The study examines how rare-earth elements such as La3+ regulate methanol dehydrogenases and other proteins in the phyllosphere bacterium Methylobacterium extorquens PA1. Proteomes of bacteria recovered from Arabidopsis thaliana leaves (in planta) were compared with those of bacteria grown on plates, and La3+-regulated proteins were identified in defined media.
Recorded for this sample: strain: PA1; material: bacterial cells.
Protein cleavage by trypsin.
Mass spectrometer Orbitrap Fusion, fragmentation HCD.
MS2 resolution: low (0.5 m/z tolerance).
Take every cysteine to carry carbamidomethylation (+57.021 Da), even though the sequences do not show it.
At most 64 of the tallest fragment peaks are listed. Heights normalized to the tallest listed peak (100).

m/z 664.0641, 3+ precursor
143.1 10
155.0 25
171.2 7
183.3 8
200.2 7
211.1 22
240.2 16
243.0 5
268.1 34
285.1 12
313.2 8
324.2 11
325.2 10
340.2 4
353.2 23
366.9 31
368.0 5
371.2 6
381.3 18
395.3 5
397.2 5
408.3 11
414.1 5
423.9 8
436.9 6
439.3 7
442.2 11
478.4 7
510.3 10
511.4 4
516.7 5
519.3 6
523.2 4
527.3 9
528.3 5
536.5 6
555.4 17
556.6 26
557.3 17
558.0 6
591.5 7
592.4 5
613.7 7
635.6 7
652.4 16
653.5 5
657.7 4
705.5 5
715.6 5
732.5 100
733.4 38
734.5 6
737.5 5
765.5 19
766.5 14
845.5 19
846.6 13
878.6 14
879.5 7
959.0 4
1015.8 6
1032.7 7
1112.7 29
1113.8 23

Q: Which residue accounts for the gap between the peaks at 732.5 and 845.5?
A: The residue mass of leucine or isoleucine (L/I) is 113.1, which matches the gap of 113.0.

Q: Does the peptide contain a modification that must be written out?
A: No, there is none to report.

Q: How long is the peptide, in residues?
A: 19 residues in total.

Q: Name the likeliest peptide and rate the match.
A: AAGIEIPIIPGILPVQNFK [secure]

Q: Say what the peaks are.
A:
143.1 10 b2
155.0 25 ?
171.2 7 ?
183.3 8 ?
200.2 7 b3
211.1 22 ?
240.2 16 ?
243.0 5 ?
268.1 34 ?
285.1 12 ?
313.2 8 b4
324.2 11 ?
325.2 10 ?
340.2 4 ?
353.2 23 ?
366.9 31 y6^2
368.0 5 ?
371.2 6 ?
381.3 18 ?
395.3 5 ?
397.2 5 ?
408.3 11 y3
414.1 5 ?
423.9 8 ?
436.9 6 ?
439.3 7 ?
442.2 11 b5
478.4 7 ?
510.3 10 ?
511.4 4 ?
516.7 5 ?
519.3 6 y4-17
523.2 4 ?
527.3 9 a6
528.3 5 ?
536.5 6 y4
555.4 17 b6
556.6 26 ?
557.3 17 ?
558.0 6 ?
591.5 7 ?
592.4 5 ?
613.7 7 ?
635.6 7 y5
652.4 16 b7
653.5 5 b7 13C
657.7 4 ?
705.5 5 ?
715.6 5 ?
732.5 100 y6
733.4 38 y6 13C
734.5 6 ?
737.5 5 ?
765.5 19 b8
766.5 14 ?
845.5 19 y7
846.6 13 y7 13C
878.6 14 b9
879.5 7 b9 13C
959.0 4 ?
1015.8 6 y9
1032.7 7 b11
1112.7 29 y10
1113.8 23 y10 13C

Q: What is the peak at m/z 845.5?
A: For m/z 845.5, the assignment is y7: the last 7 residues (LPVQNFK), charge 1+.